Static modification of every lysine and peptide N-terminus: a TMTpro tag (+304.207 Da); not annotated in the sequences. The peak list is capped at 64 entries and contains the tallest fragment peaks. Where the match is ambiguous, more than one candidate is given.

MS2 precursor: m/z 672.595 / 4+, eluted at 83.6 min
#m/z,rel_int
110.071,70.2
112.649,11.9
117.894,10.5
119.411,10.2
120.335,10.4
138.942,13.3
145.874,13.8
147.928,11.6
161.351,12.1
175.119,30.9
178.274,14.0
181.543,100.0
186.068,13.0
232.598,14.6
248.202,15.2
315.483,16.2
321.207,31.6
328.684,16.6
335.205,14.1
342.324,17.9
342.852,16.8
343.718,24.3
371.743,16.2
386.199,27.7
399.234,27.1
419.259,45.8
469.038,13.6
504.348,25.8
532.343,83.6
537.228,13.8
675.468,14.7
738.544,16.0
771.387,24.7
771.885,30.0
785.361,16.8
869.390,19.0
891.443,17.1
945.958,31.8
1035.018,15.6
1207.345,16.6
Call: NLHQSNFSLSGAQIDDNNPRR
Conf.: highly likely, 90%
Modifications: only the fixed ones
Chemical formula: C106[13C]7H180N36[15N]2O38
Share of listed intensity explained: 47%
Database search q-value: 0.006
Protein: Dihydropyrimidinase-related protein 1 (Crmp1, P97427)
Taxon: Mus musculus
Observed mass: 2686.351 Da
Order not shown by the fragments: S5-F7, S8-D15, N17-R20
What each peak is: {"immonium H": 110.071, "y1": 175.119, "y5²⁺": 328.684, "b3²⁺": 335.205, "y6²⁺": 386.199, "b4²⁺": 399.234, "b1": 419.259, "a2": 504.348, "b2": 532.343, "y6": 771.387, "y14²⁺": 771.885, "y7-NH3": 869.390, "y17²⁺": 945.958}

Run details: The sample under study is from Mus musculus. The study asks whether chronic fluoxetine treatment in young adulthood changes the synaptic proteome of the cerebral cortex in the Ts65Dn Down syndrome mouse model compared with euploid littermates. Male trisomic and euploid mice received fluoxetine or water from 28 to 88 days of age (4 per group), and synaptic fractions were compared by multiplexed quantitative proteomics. The digestion used trypsin. Analysis was carried out on Orbitrap Fusion.